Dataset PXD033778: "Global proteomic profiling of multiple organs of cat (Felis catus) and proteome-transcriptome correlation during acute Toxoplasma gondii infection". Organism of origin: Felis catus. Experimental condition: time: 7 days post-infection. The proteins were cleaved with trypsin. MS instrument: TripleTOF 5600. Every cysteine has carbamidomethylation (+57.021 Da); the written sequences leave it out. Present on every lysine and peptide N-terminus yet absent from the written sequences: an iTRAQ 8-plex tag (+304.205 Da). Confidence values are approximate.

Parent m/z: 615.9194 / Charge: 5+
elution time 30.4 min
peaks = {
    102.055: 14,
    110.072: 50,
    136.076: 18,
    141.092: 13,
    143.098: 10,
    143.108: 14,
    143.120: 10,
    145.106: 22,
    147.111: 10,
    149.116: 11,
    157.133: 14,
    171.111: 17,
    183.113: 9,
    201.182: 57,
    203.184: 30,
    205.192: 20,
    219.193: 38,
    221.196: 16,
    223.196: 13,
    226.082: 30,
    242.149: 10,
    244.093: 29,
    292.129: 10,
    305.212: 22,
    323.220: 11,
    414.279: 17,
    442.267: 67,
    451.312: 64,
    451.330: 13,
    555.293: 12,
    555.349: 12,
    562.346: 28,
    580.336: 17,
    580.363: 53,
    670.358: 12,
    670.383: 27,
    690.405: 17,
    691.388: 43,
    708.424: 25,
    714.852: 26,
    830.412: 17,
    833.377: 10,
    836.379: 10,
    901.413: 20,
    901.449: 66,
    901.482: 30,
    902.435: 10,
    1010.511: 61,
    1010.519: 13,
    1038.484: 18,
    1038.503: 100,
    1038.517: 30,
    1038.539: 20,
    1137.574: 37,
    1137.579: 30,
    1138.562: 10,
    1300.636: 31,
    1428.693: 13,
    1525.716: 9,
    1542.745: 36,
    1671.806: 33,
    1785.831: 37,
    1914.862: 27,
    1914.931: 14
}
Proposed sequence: HIDCAHVYQNENEVGLAIQEK
Confidence in the match: 99%
Modified residues: only the fixed ones
Formula: C119[13C]14H211N37[15N]2O42S
Calculated mass: 3074.5705 Da
Explained intensity: 66%
Bond coverage: 16 of 20
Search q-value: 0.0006
Protein match: NADP-dependent oxidoreductase domain-containing protein (AKR1B1, A0ABI7WVV1)
Species: Felis catus
Order not fixed by the main ion series: V14-I18
Annotated peaks:
ion	m/z
imm. E	102.055
imm. H	110.072
imm. Y	136.076
internal GL-CO	143.120
internal GL	171.111
internal NE-H2O	226.082
internal IQ	242.149
internal NE	244.093
internal YQ	292.129
cleaved tag	305.212
a1	414.279
b1	442.267
y1	451.312
b2	555.349
y2-H2O	562.346
y2	580.363
b3	670.383
y3-H2O	690.405
y3-NH3	691.388
y3	708.424
b9²⁺	714.852
b4	830.412
b5	901.449
a6	1010.511
y15-H2O²⁺	1010.519
b6	1038.503
b7	1137.579
b8	1300.636
b9	1428.693
b10-NH3	1525.716
b10	1542.745
b11	1671.806
b12	1785.831
b13	1914.862